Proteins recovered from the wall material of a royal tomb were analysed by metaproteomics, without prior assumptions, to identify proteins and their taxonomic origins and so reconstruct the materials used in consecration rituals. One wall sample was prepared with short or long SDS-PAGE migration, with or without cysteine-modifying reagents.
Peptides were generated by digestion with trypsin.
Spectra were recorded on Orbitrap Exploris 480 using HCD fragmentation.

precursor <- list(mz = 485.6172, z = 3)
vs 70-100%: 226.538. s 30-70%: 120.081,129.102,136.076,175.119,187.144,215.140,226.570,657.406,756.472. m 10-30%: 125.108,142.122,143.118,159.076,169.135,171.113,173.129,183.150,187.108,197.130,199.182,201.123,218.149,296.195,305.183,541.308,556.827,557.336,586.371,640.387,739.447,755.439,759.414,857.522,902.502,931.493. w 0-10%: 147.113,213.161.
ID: ITGAPLYVVHVSAK
Match confidence: 50%
Also possible: LTGAPLYVVHVSAK (prob. 50%)
These differ only by I and L, which have the same mass.
Labelled peaks (top candidate):
mz,ion
129.102,y1-H2O
136.076,imm Y
147.113,y1
187.144,a2
197.130,b2-H2O
201.123,y2-NH3
215.140,b2
218.149,y2
305.183,y3
541.308,y5
556.827,y10^2+
640.387,y6
739.447,y7
902.502,y8